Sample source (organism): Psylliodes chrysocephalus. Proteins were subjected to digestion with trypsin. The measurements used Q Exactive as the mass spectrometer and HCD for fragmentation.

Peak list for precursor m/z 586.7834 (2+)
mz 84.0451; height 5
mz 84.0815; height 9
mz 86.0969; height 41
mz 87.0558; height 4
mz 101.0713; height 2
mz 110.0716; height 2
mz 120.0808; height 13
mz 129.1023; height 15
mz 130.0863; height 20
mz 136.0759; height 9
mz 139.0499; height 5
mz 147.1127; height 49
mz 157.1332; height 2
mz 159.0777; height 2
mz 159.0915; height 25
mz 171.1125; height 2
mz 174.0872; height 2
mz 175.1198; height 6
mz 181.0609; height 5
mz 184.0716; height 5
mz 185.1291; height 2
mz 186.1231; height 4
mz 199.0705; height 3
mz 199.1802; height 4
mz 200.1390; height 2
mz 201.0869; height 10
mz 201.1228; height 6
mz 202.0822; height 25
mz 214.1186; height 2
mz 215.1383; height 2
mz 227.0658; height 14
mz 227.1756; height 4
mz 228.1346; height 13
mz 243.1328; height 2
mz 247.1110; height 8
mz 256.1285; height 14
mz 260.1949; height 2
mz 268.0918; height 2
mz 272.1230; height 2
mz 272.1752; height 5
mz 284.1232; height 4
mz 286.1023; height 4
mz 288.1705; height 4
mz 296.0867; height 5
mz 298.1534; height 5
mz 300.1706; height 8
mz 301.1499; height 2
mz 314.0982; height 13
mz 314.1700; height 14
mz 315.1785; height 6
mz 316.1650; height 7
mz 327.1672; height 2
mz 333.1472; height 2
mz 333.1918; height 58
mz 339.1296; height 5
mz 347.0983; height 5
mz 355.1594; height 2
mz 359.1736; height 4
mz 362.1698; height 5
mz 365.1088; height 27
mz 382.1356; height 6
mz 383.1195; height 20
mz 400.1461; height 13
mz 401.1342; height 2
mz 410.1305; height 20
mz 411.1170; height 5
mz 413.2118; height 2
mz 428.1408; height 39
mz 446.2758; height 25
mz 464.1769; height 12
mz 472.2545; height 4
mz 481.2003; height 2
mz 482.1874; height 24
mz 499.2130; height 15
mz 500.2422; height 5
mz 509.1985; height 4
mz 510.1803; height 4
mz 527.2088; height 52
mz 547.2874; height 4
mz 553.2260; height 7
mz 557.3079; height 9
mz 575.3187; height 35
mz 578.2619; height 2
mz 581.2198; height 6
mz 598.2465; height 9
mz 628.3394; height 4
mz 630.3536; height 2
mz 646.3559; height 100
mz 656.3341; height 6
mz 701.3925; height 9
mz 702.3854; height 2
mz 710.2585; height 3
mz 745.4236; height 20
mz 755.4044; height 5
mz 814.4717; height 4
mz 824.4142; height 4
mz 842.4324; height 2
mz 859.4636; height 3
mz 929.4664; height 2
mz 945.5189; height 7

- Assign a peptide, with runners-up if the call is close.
  [-17.0265]-QDSNVAELWK
Posterior probability: 0.99
Next best: nothing close

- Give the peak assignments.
  y1 147.1127
y2 333.1918
y3 446.2758
y4 575.3187
y5 646.3559
y6 745.4236
y7 859.4636
b2 227.0658
b3 314.0982
b4 428.1408
b5 527.2088
b6 598.2465
y1-H2O 129.1023
y1-NH3 130.0863
y2-H2O 315.1785
y2-NH3 316.1650
y4-H2O 557.3079
y5-H2O 628.3394
y7-NH3 842.4324
y8-NH3 929.4664
b3-H2O 296.0867
b4-H2O 410.1305
b4-NH3 411.1170
b5-H2O 509.1985
b5-NH3 510.1803
b6-NH3 581.2198
b7-NH3 710.2585
a1 84.0451
a2 199.0705
a3 286.1023
a4 400.1461
a5 499.2130
int(VA) 171.1125
int(SN-CO) 174.0872
int(SN-H2O) 184.0716
int(NV-CO) 186.1231
int(AE) 201.0869
int(SN) 202.0822
int(NV) 214.1186
int(EL-CO) 215.1383
int(EL) 243.1328
int(LW-CO) 272.1752
int(LW) 300.1706
int(SNV) 301.1499
int(AEL) 314.1700
immonium K-NH3 84.0815
immonium L/I 86.0969
immonium N 87.0558
immonium Q 101.0713
immonium W 159.0915